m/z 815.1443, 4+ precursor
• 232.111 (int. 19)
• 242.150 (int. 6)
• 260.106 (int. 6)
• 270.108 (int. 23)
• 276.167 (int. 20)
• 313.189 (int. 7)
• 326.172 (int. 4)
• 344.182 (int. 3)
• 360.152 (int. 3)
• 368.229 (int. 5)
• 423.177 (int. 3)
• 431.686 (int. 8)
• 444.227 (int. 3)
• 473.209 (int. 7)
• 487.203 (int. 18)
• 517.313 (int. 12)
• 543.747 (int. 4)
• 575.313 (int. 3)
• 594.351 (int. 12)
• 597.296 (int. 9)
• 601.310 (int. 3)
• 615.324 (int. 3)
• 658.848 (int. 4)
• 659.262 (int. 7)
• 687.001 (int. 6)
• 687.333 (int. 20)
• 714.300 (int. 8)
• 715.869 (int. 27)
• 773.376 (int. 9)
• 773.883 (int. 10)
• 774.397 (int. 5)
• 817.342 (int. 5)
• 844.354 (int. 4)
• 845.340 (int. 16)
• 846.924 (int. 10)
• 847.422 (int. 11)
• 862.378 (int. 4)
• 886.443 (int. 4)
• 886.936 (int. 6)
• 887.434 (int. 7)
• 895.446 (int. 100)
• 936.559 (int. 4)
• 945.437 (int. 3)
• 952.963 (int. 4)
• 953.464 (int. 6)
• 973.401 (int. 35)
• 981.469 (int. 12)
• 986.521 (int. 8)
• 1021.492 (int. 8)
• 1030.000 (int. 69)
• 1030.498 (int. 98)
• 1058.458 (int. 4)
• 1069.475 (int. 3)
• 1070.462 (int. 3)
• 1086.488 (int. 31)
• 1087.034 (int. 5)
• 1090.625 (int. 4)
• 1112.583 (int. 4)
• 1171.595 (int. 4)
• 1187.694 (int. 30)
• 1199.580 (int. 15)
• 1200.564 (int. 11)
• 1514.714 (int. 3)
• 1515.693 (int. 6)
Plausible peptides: {"C[+57.0215]VFDHWQILPGDPFDNSSRPSQVVAETR": "very high, 99%"}
Theoretical neutral mass: 3256.5360 Da
Intensity explained: 78%
Bonds covered: 18 of 27
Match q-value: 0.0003
Protein match: Elongation factor 2 (EEF2, P13639)
Taxon: Homo sapiens
Peak identities:
- y2, 276.167
- y5, 575.313
- y9, 986.521
- y11(2+), 615.324
- y12(2+), 658.848
- y13(2+), 715.869
- y14(2+), 773.376
- y15(2+), 846.924
- y16(2+), 895.446
- y16(3+), 597.296
- y17(2+), 952.963
- y18(2+), 981.469
- y19(2+), 1030.000
- y19(3+), 687.001
- b2, 260.106
- b5, 659.262
- b6, 845.340
- b6(2+), 423.177
- b7, 973.401
- b7(2+), 487.203
- b8, 1086.488
- b8(2+), 543.747
- b9, 1199.580
- b18(2+), 1058.458
- y16-H2O(2+), 886.443
- y16-NH3(2+), 886.936
- y19-NH3(2+), 1021.492
- b8-NH3, 1069.475
- a2, 232.111
- a6, 817.342
- internal QI, 242.150
- internal PGD, 270.108
- internal DPF, 360.152
- y14(2+) 13C, 773.883
- y15(2+) 13C, 847.422
- y16-NH3(2+) 13C, 887.434
- y17(2+) 13C, 953.464
- y19(2+) 13C, 1030.498

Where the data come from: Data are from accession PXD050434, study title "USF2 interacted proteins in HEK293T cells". This one is from Homo sapiens. The sample: strain: HEK293T; material: cells; genotype: overexpression of GFP-USF2; treatment: GFP-Trap pull-down (bait GFP-USF2); extract: GFP-Trap eluate. Proteolysis was carried out with trypsin. The mass spectrometer used was Orbitrap Exploris 240, with HCD as the fragmentation method.